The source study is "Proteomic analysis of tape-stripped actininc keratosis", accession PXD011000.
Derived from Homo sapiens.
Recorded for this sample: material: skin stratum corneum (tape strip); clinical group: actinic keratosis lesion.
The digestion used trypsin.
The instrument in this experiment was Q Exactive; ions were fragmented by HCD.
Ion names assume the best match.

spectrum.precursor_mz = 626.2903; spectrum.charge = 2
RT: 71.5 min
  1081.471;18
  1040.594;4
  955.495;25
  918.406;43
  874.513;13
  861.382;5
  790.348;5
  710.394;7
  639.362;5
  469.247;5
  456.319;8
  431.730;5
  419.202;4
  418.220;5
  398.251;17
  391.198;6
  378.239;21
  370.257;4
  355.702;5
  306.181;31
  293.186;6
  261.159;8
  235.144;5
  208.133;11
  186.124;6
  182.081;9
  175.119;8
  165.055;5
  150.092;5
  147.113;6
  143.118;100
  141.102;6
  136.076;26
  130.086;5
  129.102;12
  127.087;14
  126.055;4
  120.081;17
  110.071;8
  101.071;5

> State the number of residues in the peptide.
Residues: 10.

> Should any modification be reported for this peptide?
Affirmative: carbamidomethylation on the N-terminus.

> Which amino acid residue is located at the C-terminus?
R (arginine).

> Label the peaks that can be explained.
{"y1+": 175.119, "y3+": 418.220, "y6+": 790.348, "y7+": 861.382, "y8+": 918.406, "y9+": 1081.471, "b3+": 391.198, "a1+": 143.118, "a2+": 306.181, "immonium Y": 136.076}

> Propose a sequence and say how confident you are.
(+57.02)-LYGANEEGWR
ID confidence: fairly high

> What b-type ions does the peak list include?
b3.

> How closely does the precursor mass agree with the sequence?
Calculated m/z 626.2913 implies an error of -1.6 ppm.

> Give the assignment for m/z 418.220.
The ion y3+ gives the peak at m/z 418.220; it corresponds to the last 3 residues (GWR), charge 1+.